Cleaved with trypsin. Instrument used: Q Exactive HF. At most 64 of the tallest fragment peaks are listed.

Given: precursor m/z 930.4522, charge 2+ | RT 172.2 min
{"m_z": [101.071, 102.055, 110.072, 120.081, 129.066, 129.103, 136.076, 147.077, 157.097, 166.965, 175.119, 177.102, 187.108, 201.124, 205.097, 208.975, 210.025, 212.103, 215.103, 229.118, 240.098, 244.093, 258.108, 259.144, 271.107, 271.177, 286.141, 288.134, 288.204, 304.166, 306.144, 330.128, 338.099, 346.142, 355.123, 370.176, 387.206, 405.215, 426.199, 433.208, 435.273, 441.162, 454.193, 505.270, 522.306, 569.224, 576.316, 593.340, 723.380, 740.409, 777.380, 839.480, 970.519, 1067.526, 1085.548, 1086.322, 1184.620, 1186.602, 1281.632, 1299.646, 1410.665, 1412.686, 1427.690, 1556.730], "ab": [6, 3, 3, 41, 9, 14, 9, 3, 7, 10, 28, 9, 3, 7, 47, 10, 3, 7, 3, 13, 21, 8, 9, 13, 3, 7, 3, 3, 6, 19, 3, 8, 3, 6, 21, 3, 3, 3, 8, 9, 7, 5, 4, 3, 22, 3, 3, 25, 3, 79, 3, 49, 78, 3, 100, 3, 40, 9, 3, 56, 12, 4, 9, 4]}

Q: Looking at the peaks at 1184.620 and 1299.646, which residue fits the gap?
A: Here the gap is 115.026, a match for asparagine (N) with deamidation with its residue mass of 115.027.

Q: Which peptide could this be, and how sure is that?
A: FGVEQN(+0.98)VDMVFASFIR
Confidence: near certain
Other candidates: n/a

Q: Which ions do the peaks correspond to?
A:
* 101.071 = immonium Q
* 102.055 = immonium E
* 120.081 = immonium F
* 129.103 = GV-CO internal
* 157.097 = GV internal
* 175.119 = y_1
* 177.102 = a_2
* 187.108 = N(+0.98)V-CO internal
* 201.124 = VE-CO internal
* 205.097 = b_2
* 215.103 = N(+0.98)V internal
* 229.118 = VE internal
* 240.098 = EQ-H2O internal
* 244.093 = QN(+0.98) internal
* 258.108 = EQ internal
* 271.177 = y_2-NH3
* 286.141 = GVE internal
* 288.134 = FAS-H2O internal
* 288.204 = y_2
* 304.166 = b_3
* 306.144 = FAS internal
* 330.128 = N(+0.98)VD internal
* 346.142 = VDM internal
* 405.215 = a_4
* 433.208 = b_4
* 435.273 = y_3
* 522.306 = y_4
* 576.316 = y_5-NH3
* 593.340 = y_5
* 723.380 = y_6-NH3
* 740.409 = y_6
* 839.480 = y_7
* 970.519 = y_8
* 1067.526 = y_9-H2O
* 1085.548 = y_9
* 1184.620 = y_10
* 1281.632 = y_11-H2O
* 1299.646 = y_11
* 1410.665 = y_12-NH3
* 1427.690 = y_12
* 1556.730 = y_13

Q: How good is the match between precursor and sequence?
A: By calculation the m/z is 930.4535, which means an error of -1.4 ppm.

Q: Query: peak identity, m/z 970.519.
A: Ion: y_8. m/z: 970.519. Corresponds to the last 8 residues (MVFASFIR), charge 1+.

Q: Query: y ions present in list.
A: y1, y2, y3, y4, y5, y6, y7, y8, y9, y10, y11, y12 and y13.

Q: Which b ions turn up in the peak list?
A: b2, b3 and b4.